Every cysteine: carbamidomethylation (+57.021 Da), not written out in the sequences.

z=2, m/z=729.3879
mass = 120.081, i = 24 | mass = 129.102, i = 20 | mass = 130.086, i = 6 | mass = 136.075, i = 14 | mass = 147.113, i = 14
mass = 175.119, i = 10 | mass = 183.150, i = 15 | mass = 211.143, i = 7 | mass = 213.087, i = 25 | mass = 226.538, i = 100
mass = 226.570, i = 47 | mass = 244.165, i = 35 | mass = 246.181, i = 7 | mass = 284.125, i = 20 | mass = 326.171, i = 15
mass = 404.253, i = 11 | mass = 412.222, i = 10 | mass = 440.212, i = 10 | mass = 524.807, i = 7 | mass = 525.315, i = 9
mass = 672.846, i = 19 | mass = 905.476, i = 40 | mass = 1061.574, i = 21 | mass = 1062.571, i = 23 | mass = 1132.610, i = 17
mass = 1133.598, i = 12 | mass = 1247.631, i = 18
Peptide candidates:
1) LPDAGVGDMVVASVK [99%]
Elemental formula: C63H108N16O21S; Error: +1.2 ppm; Cleavages seen: 8 of 14; Order not fixed by the main ion series: G5-V6, G7-V11, A12-S13
Peaks accounted for: y1-18 129.102; y1-17 130.086; y1 147.113; a2 183.150; b2 211.143; y2 246.181; int(PDA) 284.125; b3 326.171; y4 404.253; int(PDAGV) 440.212; y14(2+) 672.846; y9 905.476; y11 1061.574; y11 isotope 1062.571; y12 1132.610; y13 1247.631

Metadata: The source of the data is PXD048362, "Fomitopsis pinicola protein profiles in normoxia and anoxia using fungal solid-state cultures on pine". Taxon: Fomitopsis pinicola. Digestion enzyme: trypsin. For these measurements the instrument was Orbitrap Exploris 480.